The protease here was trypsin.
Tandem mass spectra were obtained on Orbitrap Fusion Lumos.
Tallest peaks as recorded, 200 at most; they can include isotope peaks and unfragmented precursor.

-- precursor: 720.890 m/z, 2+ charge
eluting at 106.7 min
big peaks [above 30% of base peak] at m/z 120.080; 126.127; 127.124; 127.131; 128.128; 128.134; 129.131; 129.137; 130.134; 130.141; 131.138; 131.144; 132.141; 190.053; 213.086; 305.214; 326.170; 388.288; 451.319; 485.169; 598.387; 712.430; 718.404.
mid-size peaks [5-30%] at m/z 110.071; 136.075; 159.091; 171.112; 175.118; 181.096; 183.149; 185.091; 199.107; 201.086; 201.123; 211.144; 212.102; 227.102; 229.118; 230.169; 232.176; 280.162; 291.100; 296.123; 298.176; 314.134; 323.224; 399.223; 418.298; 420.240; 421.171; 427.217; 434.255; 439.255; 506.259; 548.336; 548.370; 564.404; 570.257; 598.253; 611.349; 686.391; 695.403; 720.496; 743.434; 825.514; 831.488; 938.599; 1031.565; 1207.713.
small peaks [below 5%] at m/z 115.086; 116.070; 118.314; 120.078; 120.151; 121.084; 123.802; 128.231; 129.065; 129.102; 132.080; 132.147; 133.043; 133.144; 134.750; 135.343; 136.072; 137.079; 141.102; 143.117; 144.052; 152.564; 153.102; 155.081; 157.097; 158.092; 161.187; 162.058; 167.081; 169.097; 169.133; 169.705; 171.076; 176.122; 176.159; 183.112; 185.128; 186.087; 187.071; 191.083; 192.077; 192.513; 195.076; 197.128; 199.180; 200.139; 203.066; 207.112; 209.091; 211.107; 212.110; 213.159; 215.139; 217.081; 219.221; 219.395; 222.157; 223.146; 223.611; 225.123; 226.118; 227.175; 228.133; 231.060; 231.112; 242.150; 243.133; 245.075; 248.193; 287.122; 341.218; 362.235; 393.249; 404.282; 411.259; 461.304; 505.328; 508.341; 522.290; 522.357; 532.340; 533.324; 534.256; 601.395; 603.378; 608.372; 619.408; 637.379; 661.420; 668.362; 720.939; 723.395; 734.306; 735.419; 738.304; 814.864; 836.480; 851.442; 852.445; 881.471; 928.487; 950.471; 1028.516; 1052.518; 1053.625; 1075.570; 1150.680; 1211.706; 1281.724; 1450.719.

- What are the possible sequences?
  [Acetyl]-M[Oxidation]TPDLLNFK[TMTpro]
How sure: 99%

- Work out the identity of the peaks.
  120.08 [immonium F], 121.08 [immonium F 13C], 126.13 [reporter ion], 127.12 [reporter ion], 127.13 [reporter ion], 128.13 [reporter ion], 128.13 [reporter ion], 129.13 [reporter ion], 129.14 [reporter ion], 130.13 [reporter ion], 130.14 [reporter ion], 131.14 [reporter ion], 131.14 [reporter ion], 132.14 [reporter ion], 132.15 [reporter ion], 133.14 [reporter ion], 162.06 [a1], 190.05 [b1], 227.10 [b2-CH4SO], 291.10 [b2], 296.12 [int TPD-H2O], 305.21 [cleaved tag], 314.13 [int TPD], 326.17 [int PDL], 341.22 [int LLN], 427.22 [int TPDL], 439.26 [int PDLL], 451.32 [y1], 485.17 [b4-H2O], 598.25 [b5-H2O], 598.39 [y2], 695.40 [y3-NH3], 712.43 [y3], 825.51 [y4], 938.60 [y5], 1053.63 [y6], 1150.68 [y7]